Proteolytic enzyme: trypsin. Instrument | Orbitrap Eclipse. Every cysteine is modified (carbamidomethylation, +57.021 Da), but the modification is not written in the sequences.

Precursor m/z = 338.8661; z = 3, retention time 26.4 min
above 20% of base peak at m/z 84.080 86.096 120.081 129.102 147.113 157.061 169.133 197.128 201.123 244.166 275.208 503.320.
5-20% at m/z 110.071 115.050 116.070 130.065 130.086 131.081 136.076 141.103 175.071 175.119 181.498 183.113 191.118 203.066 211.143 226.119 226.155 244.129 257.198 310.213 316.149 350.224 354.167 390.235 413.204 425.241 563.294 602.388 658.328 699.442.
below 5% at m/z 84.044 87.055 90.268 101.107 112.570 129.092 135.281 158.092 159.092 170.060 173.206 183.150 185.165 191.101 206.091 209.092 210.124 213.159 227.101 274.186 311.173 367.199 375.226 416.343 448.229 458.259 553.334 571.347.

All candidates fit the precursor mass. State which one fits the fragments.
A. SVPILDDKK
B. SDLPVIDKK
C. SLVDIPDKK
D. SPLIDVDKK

Best fit: B
Per candidate, the matched b and y ions number 3 for A, 10 for B, 4 for C and 3 for D.

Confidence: 0.99
Fragment annotation: 147.113 = y1, 275.208 = y2, 390.235 = y3, 503.320 = y4, 602.388 = y5, 699.442 = y6, 350.224 = y6++, 203.066 = b2, 316.149 = b3, 413.204 = b4, 129.102 = y1-H2O, 130.086 = y1-NH3, 257.198 = y2-H2O, 175.071 = a2, 310.213 = internal-LPV, 425.241 = internal-DLPV, 553.334 = internal-PVIDK, 84.080 = imm K-NH3, 86.096 = imm L/I, 101.107 = imm K